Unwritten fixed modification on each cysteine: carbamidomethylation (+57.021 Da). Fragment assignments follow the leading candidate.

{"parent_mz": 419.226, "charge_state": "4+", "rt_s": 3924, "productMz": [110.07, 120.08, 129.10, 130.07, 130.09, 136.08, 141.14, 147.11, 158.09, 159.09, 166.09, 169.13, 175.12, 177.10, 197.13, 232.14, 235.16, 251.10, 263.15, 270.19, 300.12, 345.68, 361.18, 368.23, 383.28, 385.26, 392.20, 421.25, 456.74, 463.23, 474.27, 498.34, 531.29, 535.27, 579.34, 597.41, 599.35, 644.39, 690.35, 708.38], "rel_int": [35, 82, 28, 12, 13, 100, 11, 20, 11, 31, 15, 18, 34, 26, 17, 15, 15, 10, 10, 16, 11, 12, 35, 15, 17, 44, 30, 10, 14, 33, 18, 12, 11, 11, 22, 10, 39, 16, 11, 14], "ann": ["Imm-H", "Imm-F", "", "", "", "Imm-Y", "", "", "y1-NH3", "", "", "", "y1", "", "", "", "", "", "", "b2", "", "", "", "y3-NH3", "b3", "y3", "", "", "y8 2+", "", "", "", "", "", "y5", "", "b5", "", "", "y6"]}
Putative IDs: {"RILTDYGFEGHPLR": "99%"}
Mods: none
Calculated monoisotopic mass: 1672.8685 Da
Share of listed intensity explained: 49%
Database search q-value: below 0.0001
From protein: NADH dehydrogenase [ubiquinone] iron-sulfur protein 3, mitochondrial (ALI1, A0A1D8PJ73)
Position in protein: 194-207
Protein's organism: Candida albicans
Measured neutral mass: 1672.875 Da

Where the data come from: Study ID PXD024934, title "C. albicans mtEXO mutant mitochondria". Organism: Candida albicans. Experimental condition: material: isolated mitochondria; extract: FASP trypsin digest. Digestion: trypsin. Instrument: LTQ Orbitrap Elite, HCD.